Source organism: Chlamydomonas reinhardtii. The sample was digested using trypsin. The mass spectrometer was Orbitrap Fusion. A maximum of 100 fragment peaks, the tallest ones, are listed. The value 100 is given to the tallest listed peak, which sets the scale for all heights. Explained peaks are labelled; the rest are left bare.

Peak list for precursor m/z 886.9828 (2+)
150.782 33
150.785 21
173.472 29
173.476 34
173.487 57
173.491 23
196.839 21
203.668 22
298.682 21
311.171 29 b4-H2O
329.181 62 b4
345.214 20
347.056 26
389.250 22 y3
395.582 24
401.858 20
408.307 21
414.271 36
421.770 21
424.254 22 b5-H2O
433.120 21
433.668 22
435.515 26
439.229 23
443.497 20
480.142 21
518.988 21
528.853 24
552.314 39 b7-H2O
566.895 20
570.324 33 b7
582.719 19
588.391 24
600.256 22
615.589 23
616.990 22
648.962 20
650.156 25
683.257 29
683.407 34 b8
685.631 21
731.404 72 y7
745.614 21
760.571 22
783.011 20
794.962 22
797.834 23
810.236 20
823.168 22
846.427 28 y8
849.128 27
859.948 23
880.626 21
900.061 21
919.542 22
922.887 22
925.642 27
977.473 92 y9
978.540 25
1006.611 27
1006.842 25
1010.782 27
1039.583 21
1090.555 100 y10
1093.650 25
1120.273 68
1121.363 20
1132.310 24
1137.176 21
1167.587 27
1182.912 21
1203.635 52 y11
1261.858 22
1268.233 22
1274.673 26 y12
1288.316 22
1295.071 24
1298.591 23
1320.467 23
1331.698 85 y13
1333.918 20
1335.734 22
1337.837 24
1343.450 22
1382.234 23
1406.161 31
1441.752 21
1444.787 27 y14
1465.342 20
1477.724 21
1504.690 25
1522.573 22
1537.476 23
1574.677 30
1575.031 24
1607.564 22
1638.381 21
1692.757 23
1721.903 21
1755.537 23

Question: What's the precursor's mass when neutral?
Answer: 1771.951 Da, obtained as 2 × (m/z − 1.00728).

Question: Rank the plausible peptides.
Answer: SAIGIGALLMDGLGDTIR (0.99)